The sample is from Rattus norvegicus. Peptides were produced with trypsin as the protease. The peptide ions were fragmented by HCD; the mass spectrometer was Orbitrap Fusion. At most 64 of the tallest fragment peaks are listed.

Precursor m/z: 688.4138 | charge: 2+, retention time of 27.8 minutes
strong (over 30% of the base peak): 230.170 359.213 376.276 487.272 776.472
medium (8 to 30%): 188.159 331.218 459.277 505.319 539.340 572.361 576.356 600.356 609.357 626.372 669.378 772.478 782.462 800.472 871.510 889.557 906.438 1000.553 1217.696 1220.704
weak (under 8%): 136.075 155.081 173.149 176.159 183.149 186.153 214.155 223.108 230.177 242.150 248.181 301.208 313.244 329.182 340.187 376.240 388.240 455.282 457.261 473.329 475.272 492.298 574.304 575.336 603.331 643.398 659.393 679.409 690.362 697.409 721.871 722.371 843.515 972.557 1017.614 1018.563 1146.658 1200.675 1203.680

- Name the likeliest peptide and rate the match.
  [+229.1629]-EQISLAEK[+229.1629] - very high

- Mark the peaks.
    230.17 whole tag
  487.27 b2
  376.28 y1
  359.21 b1
  776.47 y5
  600.36 b3
  576.36 y3
  331.22 a1
  800.47 b5
  572.36 a3
  505.32 y2
  871.51 b6
  459.28 a2
  889.56 y6
  669.38 b4-H2O
  1000.55 b7
  782.46 b5-H2O
  772.48 a5
  1017.61 y7
  679.41 precursor-H2O²⁺
  329.18 QIS internal
  214.16 QI-CO internal
  972.56 a7
  843.52 a6
  242.15 QI internal